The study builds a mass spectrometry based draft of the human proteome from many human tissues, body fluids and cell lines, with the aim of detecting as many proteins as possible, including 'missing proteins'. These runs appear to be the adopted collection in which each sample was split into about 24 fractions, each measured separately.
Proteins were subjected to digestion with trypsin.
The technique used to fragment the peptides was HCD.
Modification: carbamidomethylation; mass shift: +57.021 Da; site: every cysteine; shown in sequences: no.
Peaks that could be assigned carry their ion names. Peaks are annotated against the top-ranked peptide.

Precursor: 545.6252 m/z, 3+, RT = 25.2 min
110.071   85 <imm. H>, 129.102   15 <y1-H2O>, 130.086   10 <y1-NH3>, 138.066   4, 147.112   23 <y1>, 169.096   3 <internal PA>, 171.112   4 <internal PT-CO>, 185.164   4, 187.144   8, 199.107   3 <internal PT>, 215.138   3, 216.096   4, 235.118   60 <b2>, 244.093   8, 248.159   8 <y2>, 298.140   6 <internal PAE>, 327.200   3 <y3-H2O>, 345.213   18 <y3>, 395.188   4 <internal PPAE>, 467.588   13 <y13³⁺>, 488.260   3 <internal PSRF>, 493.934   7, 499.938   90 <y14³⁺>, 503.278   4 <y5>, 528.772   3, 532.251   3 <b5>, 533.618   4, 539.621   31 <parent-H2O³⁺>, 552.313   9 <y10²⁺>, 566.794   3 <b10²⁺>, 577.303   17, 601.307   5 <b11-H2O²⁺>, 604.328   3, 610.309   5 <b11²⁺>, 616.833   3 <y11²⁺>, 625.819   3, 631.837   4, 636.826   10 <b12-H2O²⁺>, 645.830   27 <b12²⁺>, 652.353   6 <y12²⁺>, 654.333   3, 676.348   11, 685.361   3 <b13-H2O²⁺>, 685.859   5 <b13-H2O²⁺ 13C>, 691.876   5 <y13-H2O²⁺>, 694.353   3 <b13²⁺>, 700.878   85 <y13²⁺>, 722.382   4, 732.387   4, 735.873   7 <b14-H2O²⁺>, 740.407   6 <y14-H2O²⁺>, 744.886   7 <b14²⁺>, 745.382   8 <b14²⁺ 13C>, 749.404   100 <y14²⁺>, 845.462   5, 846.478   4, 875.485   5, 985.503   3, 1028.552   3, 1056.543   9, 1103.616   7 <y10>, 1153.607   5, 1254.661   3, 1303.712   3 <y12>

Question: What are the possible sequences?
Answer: HPPAEPSRFISAPTK, probability 99%